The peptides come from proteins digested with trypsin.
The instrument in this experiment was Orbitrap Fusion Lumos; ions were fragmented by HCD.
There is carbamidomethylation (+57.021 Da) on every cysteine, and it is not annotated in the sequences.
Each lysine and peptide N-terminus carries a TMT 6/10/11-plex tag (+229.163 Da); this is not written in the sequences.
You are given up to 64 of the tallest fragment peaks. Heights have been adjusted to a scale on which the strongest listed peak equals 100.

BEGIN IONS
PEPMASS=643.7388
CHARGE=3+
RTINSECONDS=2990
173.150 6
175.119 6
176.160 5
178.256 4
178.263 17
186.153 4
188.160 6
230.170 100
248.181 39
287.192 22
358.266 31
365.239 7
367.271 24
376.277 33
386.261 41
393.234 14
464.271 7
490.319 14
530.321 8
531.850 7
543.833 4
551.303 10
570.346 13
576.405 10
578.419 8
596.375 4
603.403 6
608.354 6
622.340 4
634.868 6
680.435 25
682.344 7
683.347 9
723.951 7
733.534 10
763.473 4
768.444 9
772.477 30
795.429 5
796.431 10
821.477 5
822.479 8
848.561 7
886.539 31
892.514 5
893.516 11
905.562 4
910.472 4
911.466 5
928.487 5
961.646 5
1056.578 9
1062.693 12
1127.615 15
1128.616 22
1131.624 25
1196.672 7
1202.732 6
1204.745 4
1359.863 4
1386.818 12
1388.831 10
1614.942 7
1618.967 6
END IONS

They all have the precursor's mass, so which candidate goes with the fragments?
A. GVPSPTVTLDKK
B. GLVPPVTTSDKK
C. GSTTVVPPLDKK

Selected: A, GVPSPTVTLDKK. Series b and y, matched ions: 16 for A, 6 for B and 7 for C.

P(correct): 99%
Ion assignments:
- cleaved tag, 230.170
- b1+, 287.192
- a2+, 358.266
- y2++, 367.271
- y1+, 376.277
- b2+, 386.261
- y5++, 531.850
- b4+, 570.346
- y8++, 680.435
- y9++, 723.951
- y2+, 733.534
- y10-H2O++, 763.473
- b6+, 768.444
- y10++, 772.477
- y3+, 848.561
- y4+, 961.646
- y5+, 1062.693
- b10+, 1196.672
- y8+, 1359.863
Probably mixed in: YASMINK (2+, m/z 642.87): b2+ 464.271, y2+ 490.319, b3+ 551.303, y3+ 603.403, b4+ 682.344, b5+ 795.429, y5+ 821.477, y6+ 892.514